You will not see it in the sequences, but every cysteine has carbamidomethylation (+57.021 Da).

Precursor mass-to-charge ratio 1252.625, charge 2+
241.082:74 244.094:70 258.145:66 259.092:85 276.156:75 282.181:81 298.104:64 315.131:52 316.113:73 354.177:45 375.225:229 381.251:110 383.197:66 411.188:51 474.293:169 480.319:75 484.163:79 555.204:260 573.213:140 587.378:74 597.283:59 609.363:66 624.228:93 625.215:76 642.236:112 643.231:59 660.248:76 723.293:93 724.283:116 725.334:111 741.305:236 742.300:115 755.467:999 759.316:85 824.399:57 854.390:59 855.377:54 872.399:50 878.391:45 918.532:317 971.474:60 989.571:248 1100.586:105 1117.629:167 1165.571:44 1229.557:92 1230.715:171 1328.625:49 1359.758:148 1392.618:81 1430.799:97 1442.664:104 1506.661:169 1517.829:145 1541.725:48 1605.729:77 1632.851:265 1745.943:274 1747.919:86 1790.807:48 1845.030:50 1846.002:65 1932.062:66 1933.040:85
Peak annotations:
m/z 241.082: b(2)-H2O
m/z 244.094: internal-EN
m/z 258.145: y(2)-H2O
m/z 259.092: b(2)
m/z 276.156: y(2)
m/z 282.181: internal-PAL
m/z 315.131: internal-ENA
m/z 375.225: y(3)
m/z 381.251: internal-PALV
m/z 474.293: y(4)
m/z 480.319: internal-PALVV
m/z 484.163: b(4)-H2O
m/z 555.204: b(5)-H2O
m/z 573.213: b(5)
m/z 587.378: y(5)
m/z 609.363: internal-PALVVE
m/z 642.236: b(6)-H2O
m/z 643.231: b(6)-NH3
m/z 660.248: b(6)
m/z 741.305: b(7)-H2O
m/z 742.300: b(7)-NH3
m/z 755.467: y(7)
m/z 759.316: b(7)
m/z 854.390: b(8)-H2O
m/z 855.377: b(8)-NH3
m/z 872.399: b(8)
m/z 918.532: y(8)
m/z 989.571: y(9)
m/z 1117.629: y(10)
m/z 1230.715: y(11)
m/z 1359.758: y(12)
m/z 1430.799: y(13)
m/z 1517.829: y(14)
m/z 1632.851: y(15)
m/z 1745.943: y(16)
m/z 1932.062: y(18)
Shortlist:
1. EEENASVIDSAELQAYPALVVEK, probability 0.99
Molecular formula: C109H174N26O41; Cleavages seen: 17 of 22; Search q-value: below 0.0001; Protein match: DNA-dependent protein kinase catalytic subunit (PRKDC, P78527); Residues: 3427-3449; Taxon: Homo sapiens; Residues whose order the peaks leave open: E3-A5, P17-A18, E22-K23

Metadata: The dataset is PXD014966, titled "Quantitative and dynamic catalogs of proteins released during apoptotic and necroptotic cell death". The specimen is from Homo sapiens. The study maps proteins released by human myeloid cells undergoing TNF-induced apoptosis or necroptosis using label-free proteomics in time-course experiments. These runs are total proteomes of cells treated with vehicle, a caspase inhibitor, or TNF plus a SMAC mimetic for 1 to 7 hours. Recorded for this sample: time: 7 h; method: label-free. The digest was prepared with trypsin. Method used for fragmentation: HCD.